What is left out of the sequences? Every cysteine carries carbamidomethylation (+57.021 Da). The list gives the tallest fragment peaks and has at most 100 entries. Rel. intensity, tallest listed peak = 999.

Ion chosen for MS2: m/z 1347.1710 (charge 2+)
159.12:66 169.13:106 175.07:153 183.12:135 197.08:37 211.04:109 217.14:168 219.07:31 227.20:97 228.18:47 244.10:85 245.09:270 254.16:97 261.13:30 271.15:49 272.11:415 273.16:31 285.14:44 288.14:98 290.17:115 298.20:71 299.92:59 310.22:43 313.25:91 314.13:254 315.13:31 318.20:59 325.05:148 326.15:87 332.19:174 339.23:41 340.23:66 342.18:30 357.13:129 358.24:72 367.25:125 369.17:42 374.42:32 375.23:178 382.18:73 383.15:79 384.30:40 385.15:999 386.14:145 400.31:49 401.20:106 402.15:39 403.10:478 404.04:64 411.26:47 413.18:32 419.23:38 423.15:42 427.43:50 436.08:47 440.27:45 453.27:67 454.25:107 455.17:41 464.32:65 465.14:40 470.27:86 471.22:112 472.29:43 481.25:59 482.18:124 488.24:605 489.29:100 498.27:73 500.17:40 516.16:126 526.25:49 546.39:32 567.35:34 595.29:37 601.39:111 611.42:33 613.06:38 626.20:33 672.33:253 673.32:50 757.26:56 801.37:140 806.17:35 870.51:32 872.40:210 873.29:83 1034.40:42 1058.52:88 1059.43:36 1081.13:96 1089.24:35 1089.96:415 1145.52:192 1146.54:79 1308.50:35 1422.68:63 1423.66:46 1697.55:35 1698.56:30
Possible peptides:
#1 LMSAIPLNGVCDNYSWAEAISLLR, 0.99
Modifications: only the fixed ones
Calculated monoisotopic mass: 2692.3353 Da
Precursor mass error: -2.9 ppm
Intensity explained: 61%
Backbone bonds with an ion: 16 of 23
Neutral mass: 2692.327 Da
Matched peaks:
- 385.15: b4-H2O
- 488.24: y4
- 403.10: b4
- 1089.96: y19++
- 245.09: b2
- 314.13: b3-H2O
- 672.33: y6
- 872.40: y8
- 1145.52: y10
- 375.23: a4
- 332.19: b3
- 217.14: a2
- 175.07: y1
- 386.14: b4-H2O 13C
- 801.37: y7
- 516.16: b5
- 471.22: y4-NH3
- 601.39: y5
- 401.20: y3
- 489.29: y4 13C
- 288.14: y2
- 1058.52: y9
- 470.27: y4-H2O
- 873.29: y8 13C
- 383.15: y3-H2O
- 1146.54: y10 13C
- 498.27: b5-H2O
- 159.12: immonium W
- 404.04: b4 13C
- 1422.68: y12
- 673.32: y6 13C
- 271.15: y2-NH3
- 1423.66: y12 13C
- 472.29: y4-NH3 13C
- 402.15: y3 13C
- 595.29: b6-H2O
- 1059.43: y9 13C
- 1308.50: y11

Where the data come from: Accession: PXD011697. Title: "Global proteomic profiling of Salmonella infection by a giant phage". The biological material was derived from Salmonella phage SPN3US. The sample: material: cells; medium: M9CA medium with glucose. Digested with trypsin. The mass spectrometer was Orbitrap Fusion Lumos. Expect fragment mass errors of up to 0.5 m/z.